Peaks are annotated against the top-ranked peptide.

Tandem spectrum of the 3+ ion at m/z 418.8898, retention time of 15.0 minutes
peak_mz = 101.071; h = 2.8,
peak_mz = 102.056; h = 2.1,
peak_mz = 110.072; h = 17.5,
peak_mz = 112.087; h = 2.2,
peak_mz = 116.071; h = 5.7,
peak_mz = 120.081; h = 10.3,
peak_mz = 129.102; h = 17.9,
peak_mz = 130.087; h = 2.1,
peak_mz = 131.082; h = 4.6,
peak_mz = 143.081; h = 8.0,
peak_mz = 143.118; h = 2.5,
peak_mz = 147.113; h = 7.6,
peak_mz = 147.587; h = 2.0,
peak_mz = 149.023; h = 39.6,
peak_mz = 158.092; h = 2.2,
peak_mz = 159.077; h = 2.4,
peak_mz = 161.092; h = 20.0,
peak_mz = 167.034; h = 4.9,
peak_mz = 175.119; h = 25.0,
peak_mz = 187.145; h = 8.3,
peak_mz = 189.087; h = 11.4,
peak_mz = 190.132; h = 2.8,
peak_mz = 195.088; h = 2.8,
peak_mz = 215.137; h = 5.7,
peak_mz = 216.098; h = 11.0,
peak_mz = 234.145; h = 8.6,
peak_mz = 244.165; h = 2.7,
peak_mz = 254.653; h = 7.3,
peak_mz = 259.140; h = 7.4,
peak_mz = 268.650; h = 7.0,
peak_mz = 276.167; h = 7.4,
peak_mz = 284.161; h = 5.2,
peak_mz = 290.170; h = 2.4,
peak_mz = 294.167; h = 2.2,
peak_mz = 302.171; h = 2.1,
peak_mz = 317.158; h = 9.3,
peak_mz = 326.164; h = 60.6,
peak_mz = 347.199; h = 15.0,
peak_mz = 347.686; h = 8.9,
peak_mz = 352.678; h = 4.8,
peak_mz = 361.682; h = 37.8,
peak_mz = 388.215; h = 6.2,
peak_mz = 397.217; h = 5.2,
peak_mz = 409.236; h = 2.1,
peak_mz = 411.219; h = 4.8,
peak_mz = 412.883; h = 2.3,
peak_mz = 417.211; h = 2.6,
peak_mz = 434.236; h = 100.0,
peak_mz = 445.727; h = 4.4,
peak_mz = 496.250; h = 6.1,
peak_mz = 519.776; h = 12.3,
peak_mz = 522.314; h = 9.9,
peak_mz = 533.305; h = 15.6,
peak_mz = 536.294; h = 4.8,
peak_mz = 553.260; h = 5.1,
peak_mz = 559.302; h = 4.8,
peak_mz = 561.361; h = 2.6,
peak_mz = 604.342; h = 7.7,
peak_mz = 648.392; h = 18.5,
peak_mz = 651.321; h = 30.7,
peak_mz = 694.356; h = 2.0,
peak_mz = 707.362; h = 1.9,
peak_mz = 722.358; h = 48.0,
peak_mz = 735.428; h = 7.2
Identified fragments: {"y(1)": 175.119, "y(2)": 276.167, "y(4)": 434.236, "y(5)": 533.305, "y(6)": 604.342, "y(10)++": 559.302, "b(2)": 294.167, "b(2)++": 147.587, "b(4)": 536.294, "b(4)++": 268.650, "b(5)": 651.321, "b(5)++": 326.164, "b(6)": 722.358, "b(6)++": 361.682, "b(7)++": 411.219, "y(1)-NH3": 158.092, "y(2)-NH3": 259.140, "y(4)-NH3": 417.211, "b(5)-H2O++": 317.158, "b(6)-H2O++": 352.678, "b(8)-H2O++": 445.727, "precursor-H2O+++": 412.883, "int. SA-CO": 131.082, "int. SA": 159.077, "imm(E)": 102.056, "imm(H)": 110.072, "imm(R-NH3)": 112.087}
Best hit: HRLEDAVSATR (99%)
Modifications: none | Precursor mass error: -0.1 ppm | Bond coverage: 8 of 10 | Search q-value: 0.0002 | Protein's organism: Frankia alni | Measured neutral mass: 1253.648 Da

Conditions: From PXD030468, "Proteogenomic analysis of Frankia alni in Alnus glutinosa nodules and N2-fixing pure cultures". Biological source: Frankia alni. Digestion was done with trypsin. Measurements were performed with Q Exactive HF as the instrument.